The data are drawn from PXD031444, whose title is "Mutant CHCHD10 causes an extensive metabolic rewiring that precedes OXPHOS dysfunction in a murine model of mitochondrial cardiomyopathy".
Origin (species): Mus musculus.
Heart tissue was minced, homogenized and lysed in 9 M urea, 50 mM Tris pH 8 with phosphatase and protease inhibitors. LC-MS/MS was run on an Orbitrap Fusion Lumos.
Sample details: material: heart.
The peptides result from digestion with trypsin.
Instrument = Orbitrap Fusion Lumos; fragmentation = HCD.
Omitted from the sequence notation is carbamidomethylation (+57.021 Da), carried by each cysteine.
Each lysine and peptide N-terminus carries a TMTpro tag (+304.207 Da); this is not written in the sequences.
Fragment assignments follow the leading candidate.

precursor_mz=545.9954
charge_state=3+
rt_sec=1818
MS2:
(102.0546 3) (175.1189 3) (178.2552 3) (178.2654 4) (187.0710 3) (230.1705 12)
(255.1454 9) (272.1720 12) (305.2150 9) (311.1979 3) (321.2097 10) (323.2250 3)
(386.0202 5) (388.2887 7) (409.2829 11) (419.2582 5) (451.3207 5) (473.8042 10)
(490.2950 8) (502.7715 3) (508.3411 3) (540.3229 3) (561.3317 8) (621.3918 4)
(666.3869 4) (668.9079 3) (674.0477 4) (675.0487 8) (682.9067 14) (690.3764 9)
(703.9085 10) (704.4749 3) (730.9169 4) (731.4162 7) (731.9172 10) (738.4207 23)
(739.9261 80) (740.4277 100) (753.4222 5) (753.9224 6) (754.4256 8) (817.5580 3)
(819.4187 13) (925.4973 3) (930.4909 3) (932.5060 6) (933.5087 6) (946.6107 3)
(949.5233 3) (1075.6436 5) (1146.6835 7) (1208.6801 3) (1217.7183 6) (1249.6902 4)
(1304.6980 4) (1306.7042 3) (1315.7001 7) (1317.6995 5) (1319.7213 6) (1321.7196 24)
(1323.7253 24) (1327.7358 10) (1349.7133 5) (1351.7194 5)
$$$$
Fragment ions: 175.1189 (y1), 272.1720 (y2), 704.4749 (y3), 817.5580 (y4), 409.2829 (y4^2), 473.8042 (y5^2), 1075.6436 (y6), 1146.6835 (y7), 1217.7183 (y8), 419.2582 (b1), 490.2950 (b2), 561.3317 (b3), 690.3764 (b4), 819.4187 (b5), 932.5060 (b6), 682.9067 (b7^2), 255.1454 (y2-17), 540.3229 (precursor-17^3), 102.0546 (imm(E)), 305.2150 (cleaved tag), 933.5087 (b6 13C)
Putative peptide: NAAEELKPR (confidence 0.99)
Elemental formula: C59[13C]14H124N16[15N]4O21; Precursor error: +2.6 ppm; Matched intensity: 26%; Bonds covered: 8 of 8; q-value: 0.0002; Source protein: mRNA export factor (Rae1, Q8C570); Taxon: Mus musculus; Observed mass: 1634.964 Da; Residues the ladder does not order: none